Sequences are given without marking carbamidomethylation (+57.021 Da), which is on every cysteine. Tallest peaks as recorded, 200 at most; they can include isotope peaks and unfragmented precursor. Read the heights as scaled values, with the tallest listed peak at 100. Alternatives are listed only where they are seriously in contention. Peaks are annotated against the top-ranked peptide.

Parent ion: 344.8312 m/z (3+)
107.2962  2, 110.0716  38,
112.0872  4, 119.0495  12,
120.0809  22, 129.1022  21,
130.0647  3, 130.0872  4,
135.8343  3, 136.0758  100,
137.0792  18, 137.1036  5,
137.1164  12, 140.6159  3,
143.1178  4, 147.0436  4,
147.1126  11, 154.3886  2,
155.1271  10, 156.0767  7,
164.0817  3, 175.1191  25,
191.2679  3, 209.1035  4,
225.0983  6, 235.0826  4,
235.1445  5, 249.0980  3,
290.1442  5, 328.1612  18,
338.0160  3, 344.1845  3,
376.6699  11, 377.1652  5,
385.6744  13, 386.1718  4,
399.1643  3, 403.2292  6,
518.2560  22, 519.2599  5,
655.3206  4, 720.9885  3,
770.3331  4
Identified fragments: 175.12 y1, 290.14 y2, 403.23 y3, 518.26 y4, 655.32 y5, 328.16 y5++, 770.33 y6, 385.67 y6++, 376.67 y6-H2O++, 377.17 y6-NH3++, 235.14 a2, 110.07 imm(H), 112.09 imm(R-NH3), 136.08 imm(Y), 137.08 imm(Y) isotope, 519.26 y4 isotope
Candidate: YVDHDLN(deam)R (confidence 0.99)
Modifications: deamidation on N7; Calculated mass: 1031.4672 Da; Explained intensity: 63%; Source protein: N-acyl-aromatic-L-amino acid amidohydrolase (carboxylate-forming) (ACY3, Q96HD9); Species: Homo sapiens; Precursor neutral mass: 1031.472 Da

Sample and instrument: Organism: Homo sapiens. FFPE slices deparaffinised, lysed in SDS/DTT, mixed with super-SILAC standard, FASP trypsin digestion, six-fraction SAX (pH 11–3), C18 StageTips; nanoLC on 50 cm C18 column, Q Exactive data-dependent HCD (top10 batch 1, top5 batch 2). Recorded for this sample: material: formalin-fixed paraffin-embedded tumor tissue; clinical group: diffuse large B-cell lymphoma; mixed: patient tumor and super-SILAC cell line standard; extract: tryptic peptides, strong anion exchange fractionation. The proteins had been digested by trypsin. Fragmentation was carried out by HCD.